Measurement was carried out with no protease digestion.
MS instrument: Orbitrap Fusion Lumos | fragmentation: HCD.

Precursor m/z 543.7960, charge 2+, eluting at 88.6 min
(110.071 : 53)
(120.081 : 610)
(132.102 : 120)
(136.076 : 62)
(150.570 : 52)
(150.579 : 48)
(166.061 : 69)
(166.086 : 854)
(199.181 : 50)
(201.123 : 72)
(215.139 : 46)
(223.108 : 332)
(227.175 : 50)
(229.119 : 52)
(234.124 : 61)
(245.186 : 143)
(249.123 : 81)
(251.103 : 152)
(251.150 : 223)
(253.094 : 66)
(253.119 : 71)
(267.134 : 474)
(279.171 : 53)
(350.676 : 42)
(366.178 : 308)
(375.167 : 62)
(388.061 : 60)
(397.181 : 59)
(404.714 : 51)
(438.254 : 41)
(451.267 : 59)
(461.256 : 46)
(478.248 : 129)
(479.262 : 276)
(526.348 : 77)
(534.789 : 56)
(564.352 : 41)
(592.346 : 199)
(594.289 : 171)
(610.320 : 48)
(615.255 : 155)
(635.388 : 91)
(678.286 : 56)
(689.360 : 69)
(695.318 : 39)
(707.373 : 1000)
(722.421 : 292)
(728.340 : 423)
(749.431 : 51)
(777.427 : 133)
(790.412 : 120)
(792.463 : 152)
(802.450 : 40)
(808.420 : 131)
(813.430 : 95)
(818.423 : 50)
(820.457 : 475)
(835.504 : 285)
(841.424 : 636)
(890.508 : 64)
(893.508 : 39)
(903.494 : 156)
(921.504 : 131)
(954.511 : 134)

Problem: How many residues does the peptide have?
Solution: It contains 9 residues.

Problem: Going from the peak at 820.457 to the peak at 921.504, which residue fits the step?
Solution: The difference is 101.047, which corresponds to threonine (T), residue mass 101.048.

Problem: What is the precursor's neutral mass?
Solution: 1085.577 Da = 2 × (m/z − 1.00728).

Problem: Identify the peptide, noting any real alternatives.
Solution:
- IHDILDLTF, high

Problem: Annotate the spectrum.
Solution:
166.086,y1+
267.134,y2+
251.150,b2+
366.178,b3+
479.262,b4+
592.346,b5+
707.373,b6+
820.457,b7+
921.504,b8+
461.256,b8++
249.123,y2-H2O+
818.423,y7-H2O+
478.248,y8-H2O++
689.360,b6-H2O+
802.450,b7-H2O+
903.494,b8-H2O+
451.267,a4+
564.352,a5+
792.463,a7+
893.508,a8+
534.789,p-H2O++
199.181,internal IL-CO
201.123,internal DI-CO
215.139,internal LT
227.175,internal IL
229.119,internal DI
253.094,internal HD
110.071,imm(H)
120.081,imm(F)

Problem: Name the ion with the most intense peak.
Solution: That peak, m/z 707.373, is b6+: the first 6 residues (IHDILD), charge 1+.

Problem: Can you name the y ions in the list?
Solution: y1 and y2.

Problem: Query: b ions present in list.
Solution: b2, b3, b4, b5, b6, b7 and b8.